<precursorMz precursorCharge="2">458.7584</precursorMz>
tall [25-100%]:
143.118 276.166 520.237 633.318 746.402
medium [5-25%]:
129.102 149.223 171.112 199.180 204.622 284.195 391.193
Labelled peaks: 633.32 = y_5; 276.17 = y_2; 143.12 = a_2; 746.40 = y_6; 520.24 = y_4; 171.11 = b_2; 391.19 = y_3; 284.20 = b_3
First choice: GIILEDTR, 99%
Mods: none; Elemental formula: C39H69N11O14; Monoisotopic mass: 915.5025 Da; Cleavages seen: 5 of 7; Protein match: Cysteine--tRNA ligase (cysS, A0A4P9C7G6); Position in protein: 450-457

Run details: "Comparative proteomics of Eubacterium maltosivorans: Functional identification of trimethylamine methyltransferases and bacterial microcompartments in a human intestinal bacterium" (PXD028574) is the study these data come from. This sample is of Eubacterium maltosivorans origin. Sample details: material: cells; medium: basal medium with 2.5 g/L peptone and 2.5 g/L yeast extract; time: late exponential phase. The proteins underwent trypsin digestion. Run on Orbitrap Exploris 480, fragmented with HCD.